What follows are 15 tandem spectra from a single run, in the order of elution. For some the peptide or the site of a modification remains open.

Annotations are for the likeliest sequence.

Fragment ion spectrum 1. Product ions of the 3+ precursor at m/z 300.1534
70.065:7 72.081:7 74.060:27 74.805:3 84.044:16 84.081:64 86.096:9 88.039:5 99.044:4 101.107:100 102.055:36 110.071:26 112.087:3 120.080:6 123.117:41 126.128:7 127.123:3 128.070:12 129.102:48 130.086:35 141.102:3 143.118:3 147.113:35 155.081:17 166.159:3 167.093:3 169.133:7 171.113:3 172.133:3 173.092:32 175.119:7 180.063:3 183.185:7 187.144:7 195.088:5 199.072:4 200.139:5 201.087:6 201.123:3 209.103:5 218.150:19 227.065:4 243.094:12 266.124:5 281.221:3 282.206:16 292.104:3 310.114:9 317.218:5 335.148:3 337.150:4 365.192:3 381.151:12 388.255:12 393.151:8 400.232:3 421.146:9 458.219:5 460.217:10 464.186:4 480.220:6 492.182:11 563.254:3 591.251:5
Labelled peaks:
mz,ion
147.11,y1 +K
74.06,y1(2+)
218.15,y2 +A
317.22,y3 +V
388.26,y4 +A
201.09,b2 +AE
129.10,y1-H2O
130.09,y1-NH3
200.14,y2-H2O
201.12,y2-NH3
492.18,b5-H2O
173.09,a2
266.12,int(GHA)
310.11,int(DGH)
365.19,int(GHAV)
381.15,int(DGHA)
72.08,V immonium
84.04,E-H2O immonium
84.08,K-NH3 immonium
88.04,D immonium
101.11,K immonium
102.06,E immonium
110.07,H immonium
Proposed peptide: AEDGHAVAK as its M+1 isotope
Estimated confidence: 0.99
Elemental formula: C37H60N12O14
Calculated mass: 896.4352 Da
Protein's organism: Homo sapiens

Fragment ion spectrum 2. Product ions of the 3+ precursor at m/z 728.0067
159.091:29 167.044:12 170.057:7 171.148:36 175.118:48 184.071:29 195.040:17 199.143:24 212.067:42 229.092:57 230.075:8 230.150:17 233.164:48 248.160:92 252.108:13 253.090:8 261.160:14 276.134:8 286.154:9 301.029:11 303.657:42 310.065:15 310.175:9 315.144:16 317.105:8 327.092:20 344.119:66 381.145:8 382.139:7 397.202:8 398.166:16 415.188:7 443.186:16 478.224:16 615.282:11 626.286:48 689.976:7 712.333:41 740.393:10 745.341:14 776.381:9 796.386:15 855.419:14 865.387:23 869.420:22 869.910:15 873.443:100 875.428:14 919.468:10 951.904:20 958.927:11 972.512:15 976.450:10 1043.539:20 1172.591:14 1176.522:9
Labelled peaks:
mz,ion
248.16,y2 +TK
776.38,y7
873.44,y8 +P
972.51,y9 +V
1043.54,y10 +A
1172.59,y11 +E
869.42,y15(2+)
976.45,y17(2+) +DV
229.09,b2 +NN
344.12,b3 +D
443.19,b4 +V
230.15,y2-H2O
855.42,y8-H2O
212.07,b2-NH3
327.09,b3-NH3
230.08,int(ND)
252.11,int(NH)
286.15,int(VW)
315.14,int(WQ)
626.29,int(PGRAED)
159.09,W immonium
Proposed peptide: NNDVWQNHEAVPGRAEDTK as its M+2 isotope
Estimated confidence: 0.90
Close rivals: NNDVWQN(deam)HEAVPGRAEDTK as its M+1 isotope (prob. 0.05)
Elemental formula: C91H138N30O33
Calculated mass: 2179.0043 Da
Protein's organism: Homo sapiens

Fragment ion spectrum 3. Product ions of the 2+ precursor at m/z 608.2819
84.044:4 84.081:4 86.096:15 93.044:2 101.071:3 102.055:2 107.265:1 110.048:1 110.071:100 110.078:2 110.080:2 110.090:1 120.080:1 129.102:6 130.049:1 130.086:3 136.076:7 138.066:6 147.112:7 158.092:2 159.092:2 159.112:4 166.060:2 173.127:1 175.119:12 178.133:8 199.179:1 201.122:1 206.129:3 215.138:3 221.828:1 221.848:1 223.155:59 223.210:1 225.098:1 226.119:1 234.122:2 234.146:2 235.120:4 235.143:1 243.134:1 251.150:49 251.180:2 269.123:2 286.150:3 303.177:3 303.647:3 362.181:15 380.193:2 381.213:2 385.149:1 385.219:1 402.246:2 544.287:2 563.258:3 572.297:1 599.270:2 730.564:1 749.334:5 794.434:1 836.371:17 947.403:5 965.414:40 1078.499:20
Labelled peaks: nothing assigned
Proposed peptide: no reliable match

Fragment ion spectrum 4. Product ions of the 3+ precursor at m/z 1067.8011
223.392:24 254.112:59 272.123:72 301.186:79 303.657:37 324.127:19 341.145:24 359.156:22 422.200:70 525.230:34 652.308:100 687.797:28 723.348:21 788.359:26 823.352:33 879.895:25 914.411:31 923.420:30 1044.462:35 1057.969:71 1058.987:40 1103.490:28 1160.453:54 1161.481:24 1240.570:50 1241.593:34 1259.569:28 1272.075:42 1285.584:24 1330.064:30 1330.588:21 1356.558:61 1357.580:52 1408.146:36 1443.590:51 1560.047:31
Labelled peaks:
mz,ion
301.19,y3 +PGK
1160.45,y11
1356.56,y13 +PV
1443.59,y14 +S
1330.06,y26(2+)
272.12,b3 +SPS
823.35,b17(2+)
879.90,b18(2+) +I
923.42,b19(2+) +S
254.11,b3-H2O
525.23,b6-H2O
914.41,b19-H2O(2+)
1272.08,b26-NH3(2+)
359.16,int(SPSS)
Proposed peptide: SPSPSSPAAVNHHSSSDISPVSNESTSSS(ph)PGK
Estimated confidence: 0.25
Close rivals: SPSPSSPAAVNHHSSSDISPVSNES(ph)TSSSPGK (prob. 0.15); SPSPSSPAAVNHHSSSDISPVSNESTS(ph)SSPGK (prob. 0.05); SPSPSSPAAVNHHSSSDISPVSNESTSS(ph)SPGK (prob. 0.05)

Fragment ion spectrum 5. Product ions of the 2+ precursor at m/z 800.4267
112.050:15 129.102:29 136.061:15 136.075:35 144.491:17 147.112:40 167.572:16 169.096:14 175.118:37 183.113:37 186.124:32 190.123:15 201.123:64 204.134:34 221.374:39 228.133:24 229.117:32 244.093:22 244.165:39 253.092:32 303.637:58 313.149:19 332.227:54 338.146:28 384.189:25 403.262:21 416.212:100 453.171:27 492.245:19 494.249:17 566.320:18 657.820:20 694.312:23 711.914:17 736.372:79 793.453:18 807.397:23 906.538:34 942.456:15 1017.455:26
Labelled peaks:
mz,ion
147.11,y1 +K
332.23,y2 +K(cam)
403.26,y3 +A
566.32,y4 +Y
793.45,y6 +LN
906.54,y7 +L
338.15,b3 +AEH
453.17,b4 +D
694.31,b6 +QL
807.40,b7 +L
129.10,y1-H2O
136.08,Y immonium
Proposed peptide: AEHDQLLLNYAK(cam)K
Estimated confidence: 0.70
Close rivals: AEHDQLLLNYAKK(cam) (prob. 0.05)

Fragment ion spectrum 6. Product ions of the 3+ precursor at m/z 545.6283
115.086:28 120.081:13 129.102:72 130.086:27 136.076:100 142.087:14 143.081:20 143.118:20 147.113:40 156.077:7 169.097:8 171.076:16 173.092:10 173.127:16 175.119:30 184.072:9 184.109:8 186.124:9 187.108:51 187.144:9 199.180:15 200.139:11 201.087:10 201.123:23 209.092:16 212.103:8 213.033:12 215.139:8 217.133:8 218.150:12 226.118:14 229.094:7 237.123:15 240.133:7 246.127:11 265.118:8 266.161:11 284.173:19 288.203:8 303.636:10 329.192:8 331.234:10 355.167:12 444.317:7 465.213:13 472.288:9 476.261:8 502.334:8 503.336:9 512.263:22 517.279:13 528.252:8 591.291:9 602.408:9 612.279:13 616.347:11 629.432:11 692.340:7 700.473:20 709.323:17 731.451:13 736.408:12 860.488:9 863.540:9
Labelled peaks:
mz,ion
147.11,y1 +K
218.15,y2 +A
331.23,y3 +L
444.32,y4 +L
629.43,y5 +K(cam)
700.47,y6 +A
863.54,y7 +Y
129.10,y1-H2O
130.09,y1-NH3
200.14,y2-H2O
201.12,y2-NH3
226.12,b2-NH3
136.08,Y immonium
Proposed peptide: NKEEAAEYAK(cam)LLAK
Estimated confidence: 0.90
Elemental formula: C72H119N19O24
Calculated mass: 1633.8675 Da
Protein's organism: Homo sapiens

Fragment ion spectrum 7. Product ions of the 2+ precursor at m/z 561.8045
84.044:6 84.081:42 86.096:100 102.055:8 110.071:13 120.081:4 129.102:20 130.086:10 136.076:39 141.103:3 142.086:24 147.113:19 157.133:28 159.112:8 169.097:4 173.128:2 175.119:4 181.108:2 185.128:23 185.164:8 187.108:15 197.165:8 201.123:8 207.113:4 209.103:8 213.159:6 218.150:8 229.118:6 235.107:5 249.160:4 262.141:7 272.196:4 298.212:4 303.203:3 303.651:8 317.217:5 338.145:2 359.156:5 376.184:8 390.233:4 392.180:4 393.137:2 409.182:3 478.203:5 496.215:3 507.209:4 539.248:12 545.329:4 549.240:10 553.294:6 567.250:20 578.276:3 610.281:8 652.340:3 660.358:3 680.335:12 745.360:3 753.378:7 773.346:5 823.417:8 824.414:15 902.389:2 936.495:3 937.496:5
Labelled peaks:
mz,ion
147.11,y1 +K
218.15,y2 +A
317.22,y3 +V
545.33,y5 +ID
660.36,y6 +D
823.42,y7 +Y
936.50,y8 +L
578.28,b4
129.10,y1-H2O
130.09,y1-NH3
201.12,y2-NH3
159.11,a1
272.20,a2
553.29,precursor-NH3(2+)
392.18,int(LYD)
507.21,int(YDID)
84.08,K-NH3 immonium
86.10,L/I immonium
136.08,Y immonium
Proposed peptide: K(cm)LYDIDVAK
Estimated confidence: 0.75

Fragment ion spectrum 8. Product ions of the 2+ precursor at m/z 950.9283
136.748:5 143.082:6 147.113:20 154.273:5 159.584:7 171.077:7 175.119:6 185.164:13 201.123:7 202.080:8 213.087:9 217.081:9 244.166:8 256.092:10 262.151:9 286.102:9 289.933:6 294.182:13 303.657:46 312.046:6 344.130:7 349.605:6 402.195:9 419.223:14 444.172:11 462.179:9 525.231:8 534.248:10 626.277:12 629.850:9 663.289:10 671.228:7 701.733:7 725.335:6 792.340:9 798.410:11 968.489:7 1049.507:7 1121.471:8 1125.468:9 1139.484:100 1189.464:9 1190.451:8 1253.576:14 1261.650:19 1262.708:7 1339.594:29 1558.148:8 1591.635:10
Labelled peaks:
mz,ion
147.11,y1 +K
419.22,y4 +QGS
534.25,y5 +D
663.29,y6 +E
792.34,y7 +E
1139.48,y10 +PSY
1339.59,y12 +SL
462.18,b5
402.20,y4-NH3
1121.47,y10-H2O
171.08,b2-H2O
286.10,b3-H2O
444.17,b5-H2O
201.12,int(SL)
217.08,int(TD)
Proposed peptide: STDTGVSLPSYEEDQGSK as its M+1 isotope
Estimated confidence: 0.90
Elemental formula: C78H122N20O35
Calculated mass: 1898.8381 Da
Protein's organism: Homo sapiens

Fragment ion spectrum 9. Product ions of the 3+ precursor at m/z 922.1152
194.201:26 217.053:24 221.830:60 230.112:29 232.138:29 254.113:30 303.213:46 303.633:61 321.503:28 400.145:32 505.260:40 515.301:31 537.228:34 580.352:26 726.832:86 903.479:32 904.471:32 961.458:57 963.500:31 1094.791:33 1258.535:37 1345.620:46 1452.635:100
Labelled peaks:
mz,ion
505.26,y5
961.46,y11
1258.54,y13 +HC(cam)
1452.64,y15 +PP
726.83,y15(2+)
230.11,b2 +QT
Proposed peptide: QTPSSAALTAAAVAAPPHC(cam)PGGSASPSSSK as its M+1 isotope
Estimated confidence: 0.60

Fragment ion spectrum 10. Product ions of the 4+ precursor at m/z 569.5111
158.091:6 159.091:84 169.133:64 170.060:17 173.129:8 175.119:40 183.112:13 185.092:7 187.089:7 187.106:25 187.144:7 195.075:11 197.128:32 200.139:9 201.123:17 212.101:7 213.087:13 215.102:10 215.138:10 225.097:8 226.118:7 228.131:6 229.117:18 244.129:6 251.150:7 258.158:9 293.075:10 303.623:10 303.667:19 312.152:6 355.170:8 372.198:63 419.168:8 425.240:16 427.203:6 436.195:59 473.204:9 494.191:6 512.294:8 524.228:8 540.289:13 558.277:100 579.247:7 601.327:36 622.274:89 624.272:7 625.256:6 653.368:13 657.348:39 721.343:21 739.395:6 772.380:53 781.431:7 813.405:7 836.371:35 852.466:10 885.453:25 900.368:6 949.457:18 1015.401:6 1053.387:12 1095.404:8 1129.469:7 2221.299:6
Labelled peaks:
mz,ion
175.12,y1 +R
436.20,y3 +NM(ox)
622.27,y4 +W
721.34,y5 +V
836.37,y6 +D
949.46,y7 +L
212.10,b2 +NP
158.09,y1-NH3
258.16,y2-CH4SO
372.20,y3-CH4SO
419.17,y3-NH3
558.28,y4-CH4SO
657.35,y5-CH4SO
885.45,y7-CH4SO
195.08,b2-NH3
425.24,int(DPVL)
159.09,W immonium
Proposed peptide: NPDSHGYDKDPVLDVWNM(ox)R as its M+1 isotope
Estimated confidence: 0.85
Elemental formula: C98H144N28O33S
Calculated mass: 2273.0171 Da
Protein's organism: Homo sapiens

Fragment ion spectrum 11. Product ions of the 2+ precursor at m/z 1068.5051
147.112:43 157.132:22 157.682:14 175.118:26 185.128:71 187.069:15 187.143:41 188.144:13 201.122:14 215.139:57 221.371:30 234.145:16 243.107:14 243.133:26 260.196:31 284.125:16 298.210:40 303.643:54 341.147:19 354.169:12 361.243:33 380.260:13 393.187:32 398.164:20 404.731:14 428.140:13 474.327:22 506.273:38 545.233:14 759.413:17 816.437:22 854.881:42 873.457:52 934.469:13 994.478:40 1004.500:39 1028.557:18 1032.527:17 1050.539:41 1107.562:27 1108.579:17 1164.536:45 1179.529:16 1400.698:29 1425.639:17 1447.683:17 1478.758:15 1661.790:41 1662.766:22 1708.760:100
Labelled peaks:
mz,ion
175.12,y1 +R
393.19,y3 +MS
506.27,y4 +I
759.41,y7 +PGV
816.44,y8 +G
873.46,y9 +G
1004.50,y10 +M
1164.54,y11 +C(cam)
1425.64,y13 +NF
1708.76,y16 +PGE
854.88,y16(2+)
185.13,b2 +LA
298.21,b3 +L
157.13,a2
284.13,int(EPG)
398.16,int(PGEN)
545.23,int(PGENF)
Proposed peptide: LALEPGENFC(cam)MGGPGVIMSR as its M+1 isotope
Estimated confidence: 0.99
Elemental formula: C91H147N25O28S3
Calculated mass: 2134.0010 Da
Protein's organism: Homo sapiens

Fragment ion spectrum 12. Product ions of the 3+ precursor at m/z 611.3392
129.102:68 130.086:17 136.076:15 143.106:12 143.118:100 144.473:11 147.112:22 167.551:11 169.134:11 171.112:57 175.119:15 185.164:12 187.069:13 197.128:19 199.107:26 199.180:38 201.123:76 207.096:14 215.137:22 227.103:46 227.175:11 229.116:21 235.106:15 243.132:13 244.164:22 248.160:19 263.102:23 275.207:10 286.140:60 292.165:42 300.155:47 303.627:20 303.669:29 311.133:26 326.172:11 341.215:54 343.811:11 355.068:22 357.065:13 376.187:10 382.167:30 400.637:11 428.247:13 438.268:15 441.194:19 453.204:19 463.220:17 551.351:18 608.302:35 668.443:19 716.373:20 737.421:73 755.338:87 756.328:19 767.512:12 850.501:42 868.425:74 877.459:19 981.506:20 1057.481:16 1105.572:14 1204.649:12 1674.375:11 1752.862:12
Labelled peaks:
mz,ion
147.11,y1 +K
275.21,y2 +K
438.27,y3 +Y
551.35,y4 +L
737.42,y6 +GE
850.50,y7 +I
229.12,b2 +DL
608.30,b5 +EHL
755.34,b6 +M(ox)
868.43,b7 +L
981.51,b8 +L
129.10,y1-H2O
130.09,y1-NH3
201.12,a2
300.16,int(IGE)
463.22,int(GELY)
136.08,Y immonium
Proposed peptide: DLEHLM(ox)LLIGELYKK as its M+1 isotope
Estimated confidence: 0.99
Elemental formula: C84H139N19O24S
Calculated mass: 1829.9961 Da
Protein's organism: Homo sapiens

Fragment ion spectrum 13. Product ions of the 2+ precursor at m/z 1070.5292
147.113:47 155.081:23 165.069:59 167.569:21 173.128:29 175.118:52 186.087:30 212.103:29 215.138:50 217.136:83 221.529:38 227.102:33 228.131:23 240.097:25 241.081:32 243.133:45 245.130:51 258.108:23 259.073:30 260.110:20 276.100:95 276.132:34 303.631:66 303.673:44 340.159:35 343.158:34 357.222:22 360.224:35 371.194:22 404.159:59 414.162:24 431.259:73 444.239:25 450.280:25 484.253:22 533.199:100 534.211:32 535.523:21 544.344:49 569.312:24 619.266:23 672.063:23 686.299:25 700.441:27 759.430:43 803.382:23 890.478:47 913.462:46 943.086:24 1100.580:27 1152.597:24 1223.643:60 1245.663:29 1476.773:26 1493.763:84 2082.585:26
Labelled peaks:
mz,ion
147.11,y1 +K
360.22,y3 +NV
431.26,y4 +A
544.34,y5 +I
759.43,y7 +SQ
890.48,y8 +M
1245.66,y11 +QQV
1493.76,y13 +TF
276.10,b2 +M(ox)Q
404.16,b3 +Q
533.20,b4 +E
1100.58,y10-NH3
1476.77,y13-NH3
212.10,b2-CH4SO
259.07,b2-NH3
340.16,b3-CH4SO
371.19,int(QEI)
Proposed peptide: M(ox)QQEITFQQVMSQIANVK as its M+1 isotope
Estimated confidence: 0.99
Elemental formula: C91H151N25O30S2
Calculated mass: 2138.0500 Da
Protein's organism: Homo sapiens

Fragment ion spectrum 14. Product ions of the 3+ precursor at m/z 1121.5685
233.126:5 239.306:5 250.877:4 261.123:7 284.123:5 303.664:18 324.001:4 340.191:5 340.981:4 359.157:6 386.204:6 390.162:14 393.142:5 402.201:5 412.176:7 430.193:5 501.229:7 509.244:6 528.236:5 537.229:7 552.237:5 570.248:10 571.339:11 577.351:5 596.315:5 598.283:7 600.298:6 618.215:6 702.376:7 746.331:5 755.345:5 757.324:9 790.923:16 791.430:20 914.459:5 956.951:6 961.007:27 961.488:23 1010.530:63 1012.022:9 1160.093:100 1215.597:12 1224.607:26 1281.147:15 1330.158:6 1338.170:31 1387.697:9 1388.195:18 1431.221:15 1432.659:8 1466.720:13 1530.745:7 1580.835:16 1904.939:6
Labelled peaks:
mz,ion
577.35,y4
1580.84,y14
790.92,y14(2+)
961.01,y17(2+) +PQD
1010.53,y18(2+) +V
1160.09,y21(2+) +PSD
1224.61,y22(2+) +E
1281.15,y23(2+) +L
1338.17,y24(2+) +N
1387.70,y25(2+) +V
1431.22,y26(2+) +S
1466.72,y27(2+) +A
1530.75,y29(2+) +GA
359.16,b4
430.19,b5 +A
501.23,b6 +A
914.46,b10
1215.60,y22-H2O(2+)
284.12,b3-H2O
412.18,b5-H2O
570.25,b7-H2O
791.43,y14(2+) iso1
1388.20,y25(2+) iso1
Proposed peptide: DSVGAASVNLEPSDVPQDVYSGVAAQVEVFRR as its M+1 isotope
Estimated confidence: 0.90
Elemental formula: C145H229N41O51
Calculated mass: 3360.6586 Da
Protein's organism: Homo sapiens

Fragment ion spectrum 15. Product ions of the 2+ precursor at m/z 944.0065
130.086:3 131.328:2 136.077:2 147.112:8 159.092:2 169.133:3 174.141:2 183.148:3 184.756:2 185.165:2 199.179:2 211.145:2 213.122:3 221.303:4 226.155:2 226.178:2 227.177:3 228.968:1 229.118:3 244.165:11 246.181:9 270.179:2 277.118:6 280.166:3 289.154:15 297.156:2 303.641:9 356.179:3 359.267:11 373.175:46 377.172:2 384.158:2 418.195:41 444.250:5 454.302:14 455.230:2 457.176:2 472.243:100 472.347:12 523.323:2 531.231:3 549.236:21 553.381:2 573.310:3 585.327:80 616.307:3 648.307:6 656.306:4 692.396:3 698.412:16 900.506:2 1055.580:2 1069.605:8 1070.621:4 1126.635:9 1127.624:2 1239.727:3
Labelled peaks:
mz,ion
147.11,y1 +K
244.17,y2 +P
454.30,y4 +PL
1069.61,y10
1126.64,y11 +G
289.15,b2 +(fo)-LF
418.20,b3 +E
549.24,b4 +M
648.31,b5 +V
130.09,y1-NH3
226.16,y2-H2O
531.23,b4-H2O
270.18,int(VLG)
297.16,int(GPAA)
616.31,int(PAAYNV)
136.08,Y immonium
Proposed peptide: (fo)-LFEMVLGPAAYNVPLPK
Estimated confidence: 0.90
Elemental formula: C90H139N19O23S
Calculated mass: 1886.0012 Da
Protein's organism: Homo sapiens

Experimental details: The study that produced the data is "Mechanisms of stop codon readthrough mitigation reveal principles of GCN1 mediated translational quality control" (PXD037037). Species listed for the study: Caenorhabditis elegans and Homo sapiens. The protease used was trypsin. Spectra were acquired by HCD fragmentation; the instrument was Q Exactive HF.